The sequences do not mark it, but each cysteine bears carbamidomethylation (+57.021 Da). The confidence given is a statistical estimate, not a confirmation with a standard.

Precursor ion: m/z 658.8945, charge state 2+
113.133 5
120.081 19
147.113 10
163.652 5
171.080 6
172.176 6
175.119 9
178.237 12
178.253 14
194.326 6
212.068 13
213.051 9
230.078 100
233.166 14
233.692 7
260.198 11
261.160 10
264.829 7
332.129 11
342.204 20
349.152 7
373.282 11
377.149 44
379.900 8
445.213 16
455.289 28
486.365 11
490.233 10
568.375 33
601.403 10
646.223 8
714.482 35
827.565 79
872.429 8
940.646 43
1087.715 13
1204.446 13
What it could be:
- DNFILLDILLK (high)
Mods: none
Chemical formula: C63H105N13O17
Calculated monoisotopic mass: 1315.7751 Da
Error: -0.5 ppm
Explained intensity: 74%
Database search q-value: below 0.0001
Organism: Caenorhabditis elegans
Fragment ions:
Imm-F 120.081
y1 147.113
b2-H2O 212.068
b2-NH3 213.051
b2 230.078
internal FI-CO 233.166
y2 260.198
internal FI 261.160
internal LLD 342.204
a3 349.152
y3 373.282
b3 377.149
internal ILLD 455.289
y4 486.365
b4 490.233
y5 601.403
y6 714.482
y7 827.565
y8 940.646
y9 1087.715

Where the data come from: Sample origin: Caenorhabditis elegans. Recorded for this sample: material: whole body; genotype: wild type; treatment: Pseudomonas lurida MYb11; time: 12 h post L4 (young adult); medium: peptone-free medium plates. Protein cleavage by trypsin. Run on Orbitrap Fusion Lumos, fragmented with HCD.